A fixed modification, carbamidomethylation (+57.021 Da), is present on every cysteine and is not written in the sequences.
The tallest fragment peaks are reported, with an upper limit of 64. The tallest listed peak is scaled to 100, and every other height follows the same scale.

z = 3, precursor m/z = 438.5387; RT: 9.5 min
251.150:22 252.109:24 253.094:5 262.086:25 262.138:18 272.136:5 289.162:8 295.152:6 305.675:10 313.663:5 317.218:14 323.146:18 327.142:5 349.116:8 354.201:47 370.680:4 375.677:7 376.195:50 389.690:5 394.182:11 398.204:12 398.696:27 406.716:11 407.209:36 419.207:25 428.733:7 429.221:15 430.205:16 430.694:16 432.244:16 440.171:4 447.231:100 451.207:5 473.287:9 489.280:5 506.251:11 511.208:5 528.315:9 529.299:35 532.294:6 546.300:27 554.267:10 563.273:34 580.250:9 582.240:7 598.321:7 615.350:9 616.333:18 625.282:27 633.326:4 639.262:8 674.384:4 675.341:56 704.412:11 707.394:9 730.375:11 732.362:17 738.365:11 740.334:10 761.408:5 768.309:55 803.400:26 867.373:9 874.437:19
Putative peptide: GMGGHAAGEVASNR (near certain, 99%)
Formula: C51H84N20O19S | Monoisotopic mass: 1312.5942 Da | Precursor error: +0.0 ppm | Explained intensity: 49% | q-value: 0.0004 | Specificity: one end was not made by the enzyme | Order not fixed by the main ion series: G1-M2, N13-R14
Matched peaks: 447.231 y4, 675.341 y6, 768.309 b9, 376.195 y3, 563.273 y12 2+, 546.300 y5, 803.400 y8, 252.109 internal-GGH, 874.437 y9, 323.146 internal-GGHA, 732.362 y7, 430.205 y4-NH3, 429.221 y4-H2O, 506.251 y10 2+, 554.267 y12-H2O 2+, 867.373 b10, 289.162 y2, 639.262 b8, 582.240 b7, 511.208 b6, 272.136 y2-NH3, 440.171 b5

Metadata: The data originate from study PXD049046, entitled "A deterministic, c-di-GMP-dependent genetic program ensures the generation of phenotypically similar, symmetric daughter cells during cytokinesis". This sample is of Myxococcus xanthus origin. Conditions of this sample: material: cells; treatment: biotin 100 µM and cephalexin 35 µg/ml; time: 4 h; medium: 1% CTT liquid medium; extract: streptavidin enrichment of biotinylated proteins, on-bead tryptic digest. The proteins had been digested by trypsin. Tandem mass spectra were obtained on Orbitrap Exploris 480 by means of HCD fragmentation.